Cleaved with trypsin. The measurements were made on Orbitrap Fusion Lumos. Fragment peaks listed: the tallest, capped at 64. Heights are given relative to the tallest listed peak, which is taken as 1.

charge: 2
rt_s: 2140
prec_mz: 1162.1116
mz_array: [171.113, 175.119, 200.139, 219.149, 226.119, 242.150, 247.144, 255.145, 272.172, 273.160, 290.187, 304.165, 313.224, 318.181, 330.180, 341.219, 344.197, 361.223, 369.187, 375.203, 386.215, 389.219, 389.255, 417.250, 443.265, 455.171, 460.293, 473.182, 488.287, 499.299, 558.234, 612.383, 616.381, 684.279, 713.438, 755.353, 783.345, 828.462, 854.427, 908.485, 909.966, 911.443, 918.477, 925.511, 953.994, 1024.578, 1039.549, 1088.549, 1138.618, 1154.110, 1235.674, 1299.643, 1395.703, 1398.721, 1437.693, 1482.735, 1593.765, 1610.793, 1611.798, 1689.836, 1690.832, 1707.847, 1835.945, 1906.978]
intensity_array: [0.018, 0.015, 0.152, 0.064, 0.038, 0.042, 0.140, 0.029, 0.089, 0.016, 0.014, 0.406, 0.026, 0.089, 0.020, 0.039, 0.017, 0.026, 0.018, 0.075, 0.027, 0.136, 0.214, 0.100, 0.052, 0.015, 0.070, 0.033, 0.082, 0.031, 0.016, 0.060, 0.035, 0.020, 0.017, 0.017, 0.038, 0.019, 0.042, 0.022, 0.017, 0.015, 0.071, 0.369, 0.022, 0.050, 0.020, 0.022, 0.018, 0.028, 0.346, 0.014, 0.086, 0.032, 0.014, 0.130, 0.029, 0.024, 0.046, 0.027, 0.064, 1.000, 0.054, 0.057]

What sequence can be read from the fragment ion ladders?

In neutral form, the 2+ precursor at m/z 1162.1116 has a mass of 2322.209 Da.

The y ions, taken from the C-terminus, build up from water plus a proton (19.018):
y1 175.119: +156.101 = R
y2 272.172: +97.053 = P
y3 386.215: +114.043 = N
y4 499.299: +113.084 = L/I
y5 612.383: +113.084 = L/I
y7 828.462: +216.079 = a gap (could be D + T, or E + S, in either order)
y8 925.511: +97.049 = P
y9 1024.578: +99.067 = V
y10 1138.618: +114.040 = N
y11 1235.674: +97.056 = P
y12 1395.703: +160.029 = C(+57.02)
y13 1482.735: +87.032 = S
y14 1610.793: +128.058 = Q
y15 1707.847: +97.054 = P
y16 1835.945: +128.098 = K
y17 1906.978: +71.033 = A
Last y -> MH+ (whole peptide): 416.24 = a gap (residues unknown)

b series read N-terminus first; origin at a proton (1.007):
b2 247.144: +246.137 = a gap (could be F + V, in either order)
b3 304.165: +57.021 = G
b4 417.250: +113.085 = L/I
b5 488.287: +71.037 = A
b6 616.381: +128.094 = K
b7 713.438: +97.057 = P
b? 1088.549: +375.111 = a gap (residues unknown)
b? 1299.643: +211.094 = a gap (could be N + P, in either order)
b? 1398.721: +99.078 = V

So far the sequence reads [246.137 Da]GLAKPQSC(cam)PNVP[216.079 Da]LLNPR, with masses in place of the unread parts. L = Leu or Ile.

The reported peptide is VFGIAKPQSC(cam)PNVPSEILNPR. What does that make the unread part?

246.137 Da is VF, whose residues add up to 246.137.
216.079 Da is SE, whose residues add up to 216.075.
The whole peptide comes to 2322.215 Da, against 2322.209 measured.

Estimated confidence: high
Fragment matches: 171.11 int. GI, 175.12 y(1), 200.14 int. AK, 219.15 a(2), 226.12 int. PQ, 242.15 int. GIA, 247.14 b(2), 255.15 y(2)-NH3, 272.17 y(2), 304.17 b(3), 313.22 int. IAK, 318.18 int. FGI, 341.22 int. ILN, 369.19 y(3)-NH3, 386.22 y(3), 389.22 int. FGIA, 389.26 a(4), 417.25 b(4), 460.29 a(5), 473.18 int. PQSC(cam), 488.29 b(5), 499.30 y(4), 612.38 y(5), 616.38 b(6), 684.28 int. PQSC(cam)PN, 713.44 b(7), 828.46 y(7), 854.43 y(15) 2+, 908.49 y(8)-NH3, 909.97 y(16)-NH3 2+, 918.48 y(16) 2+, 925.51 y(8), 953.99 y(17) 2+, 1024.58 y(9), 1088.55 b(10), 1138.62 y(10), 1235.67 y(11), 1299.64 b(12), 1395.70 y(12), 1398.72 b(13), 1482.74 y(13), 1593.77 y(14)-NH3, 1610.79 y(14), 1611.80 y(14) isotope, 1689.84 y(15)-H2O, 1690.83 y(15)-NH3, 1707.85 y(15), 1835.95 y(16), 1906.98 y(17)